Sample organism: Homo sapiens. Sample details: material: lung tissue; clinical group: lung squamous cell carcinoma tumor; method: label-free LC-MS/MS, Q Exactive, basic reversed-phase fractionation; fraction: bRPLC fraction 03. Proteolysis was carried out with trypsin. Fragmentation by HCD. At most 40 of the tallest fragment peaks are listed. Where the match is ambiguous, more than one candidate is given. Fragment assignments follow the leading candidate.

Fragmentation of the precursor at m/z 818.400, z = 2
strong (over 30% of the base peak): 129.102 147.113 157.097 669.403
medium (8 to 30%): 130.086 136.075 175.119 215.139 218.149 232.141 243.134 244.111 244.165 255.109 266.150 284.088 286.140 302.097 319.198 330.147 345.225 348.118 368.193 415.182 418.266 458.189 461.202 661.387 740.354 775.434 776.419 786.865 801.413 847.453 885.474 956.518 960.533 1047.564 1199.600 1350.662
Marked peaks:
a1 129.102
b1 157.097
y1 147.113
internal-EGD 302.097
y8 847.453
y3 319.198
y7 776.419
y10 1047.564
y9 960.533
b4 458.189
y2 218.149
y6 661.387
y14^2 740.354
y1-17 130.086
y13 1350.662
b2 286.140
y4 418.266
internal-EGD-18 284.088
Candidate: (carb)-LEGDMSLADKDVTAK
How sure: firm, 99%
Also possible: none
PTMs: carbamylation on the N-terminus | Calculated monoisotopic mass: 1634.7822 Da | Protein match: Protein AHNAK2 (AHNAK2, Q8IVF2) | Residues: 2300-2314 | Precursor neutral mass: 1634.785 Da | Order not shown by the fragments: G3-D4, K10-D11